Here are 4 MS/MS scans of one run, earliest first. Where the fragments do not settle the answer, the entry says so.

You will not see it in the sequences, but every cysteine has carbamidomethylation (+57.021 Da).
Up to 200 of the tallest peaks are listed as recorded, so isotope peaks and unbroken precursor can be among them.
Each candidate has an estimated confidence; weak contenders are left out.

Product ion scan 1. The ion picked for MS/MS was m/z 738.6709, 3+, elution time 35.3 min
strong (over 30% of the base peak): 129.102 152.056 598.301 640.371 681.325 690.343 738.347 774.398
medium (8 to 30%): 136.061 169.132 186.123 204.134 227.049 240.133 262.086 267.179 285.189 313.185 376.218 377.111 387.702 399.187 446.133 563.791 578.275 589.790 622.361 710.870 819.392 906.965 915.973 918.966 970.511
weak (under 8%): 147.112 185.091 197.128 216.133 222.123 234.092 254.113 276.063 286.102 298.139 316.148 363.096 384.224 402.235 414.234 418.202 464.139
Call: TCDSITPSKSS[Phospho]PVPVSDTQK
Est. probability: 70%
Could also be: TCDSITPSKS[Phospho]SPVPVSDTQK, 10%; TCDSIT[Phospho]PSKSSPVPVSDTQK, 10%
Same sequence; the site is what is uncertain.
Protein match: Nucleolar protein 8 (NOL8, Q76FK4)
Peak assignments, taking the likeliest candidate:
129.102 y1-H2O+
147.112 y1+
234.092 a2+
262.086 b2+
298.139 internal DSI-H2O
313.185 internal PSK
316.148 internal DSI
363.096 internal CDS
376.218 y3+
377.111 b3+
387.702 y7++
399.187 internal PVSD
414.234 internal TPSK
446.133 b4-H2O+
464.139 b4+
563.791 y11-H3PO4++
578.275 y5+
774.398 y7+
819.392 y15++
970.511 y9+

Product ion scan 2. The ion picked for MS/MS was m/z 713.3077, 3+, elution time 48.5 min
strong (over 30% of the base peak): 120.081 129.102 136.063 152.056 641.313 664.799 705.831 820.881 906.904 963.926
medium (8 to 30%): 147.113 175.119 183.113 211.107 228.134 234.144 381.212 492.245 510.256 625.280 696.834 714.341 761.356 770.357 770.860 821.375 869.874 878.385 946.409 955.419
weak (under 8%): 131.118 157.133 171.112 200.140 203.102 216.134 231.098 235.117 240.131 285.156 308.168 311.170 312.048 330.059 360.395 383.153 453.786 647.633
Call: LNGDTEEGFNRLS[Phospho]DEFSK
Est. probability: 99%
Modifications: phosphorylation on S13; Mass error: +0.5 ppm; Protein match: ATP-dependent RNA helicase DDX50 (DDX50, Q9BQ39)
Peak assignments:
120.081 imm(F)
129.102 y1-H2O+
147.113 y1+
200.140 a2+
203.102 internal TE-CO
211.107 b2-NH3+
216.134 y2-H2O+
228.134 b2+
231.098 internal TE
234.144 y2+
285.156 b3+
381.212 y3+
383.153 b4-NH3+
492.245 y4-H2O+
510.256 y4+
625.280 y5+
641.313 y11-H3PO4++
705.831 y12-H3PO4++
770.357 y13-H3PO4++
770.860 y13-H3PO4++ isotope
820.881 y14-H3PO4++
821.375 y14-H3PO4++ isotope
869.874 y14++
878.385 y15-H3PO4++
906.904 y16-H3PO4++
963.926 y17-H3PO4++

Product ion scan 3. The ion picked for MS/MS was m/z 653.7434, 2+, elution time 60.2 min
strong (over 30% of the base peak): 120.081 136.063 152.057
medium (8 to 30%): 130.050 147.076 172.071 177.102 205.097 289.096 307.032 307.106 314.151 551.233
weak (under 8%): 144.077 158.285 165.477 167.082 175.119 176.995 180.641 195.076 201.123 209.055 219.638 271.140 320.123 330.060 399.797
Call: GFDPTAS[Phospho]PFCQ
Est. probability: 95%
Could also be: GFDPT[Phospho]ASPFCQ, 5%
Same sequence; the site is what is uncertain.
Modifications: phosphorylation on S7; Mass error: -1.1 ppm; Protein match: Zinc finger CCCH domain-containing protein 4 (ZC3H4, Q9UPT8)
Peak assignments, taking the likeliest candidate:
120.081 imm(F)
130.050 y1-NH3+
147.076 y1+
177.102 a2+
205.097 b2+
289.096 y2-H2O+
307.106 y2+
320.123 b3+

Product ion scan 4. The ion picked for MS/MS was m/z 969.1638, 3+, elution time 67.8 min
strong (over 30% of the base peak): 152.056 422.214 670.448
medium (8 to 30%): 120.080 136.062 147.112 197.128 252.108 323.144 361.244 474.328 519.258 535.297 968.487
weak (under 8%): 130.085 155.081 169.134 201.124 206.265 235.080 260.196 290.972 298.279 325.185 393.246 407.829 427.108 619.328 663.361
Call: NHAVLTANFSVTNLS[Phospho]QTDEIPVLTLK
Est. probability: 30%
Could also be: NHAVLTANFS[Phospho]VTNLSQTDEIPVLTLK, 25%; NHAVLTANFSVTNLSQT[Phospho]DEIPVLTLK, 15%; NHAVLT[Phospho]ANFSVTNLSQTDEIPVLTLK, 10%
Same sequence; the site is what is uncertain.
Peak assignments, taking the likeliest candidate:
120.080 imm(F)
130.085 y1-NH3+
147.112 y1+
169.134 internal PV-CO
197.128 internal PV
201.124 internal VT
235.080 b2-NH3+
252.108 b2+
260.196 y2+
323.144 b3+
361.244 y3+
422.214 b4+
474.328 y4+
519.258 b10-H2O++
535.297 b5+
663.361 y12-H3PO4++
670.448 y6+

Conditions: The sample originates from Homo sapiens. Recorded for this sample: material: cancer cell line. The protein sample was treated with trypsin for digestion. Instrument: Q Exactive Plus.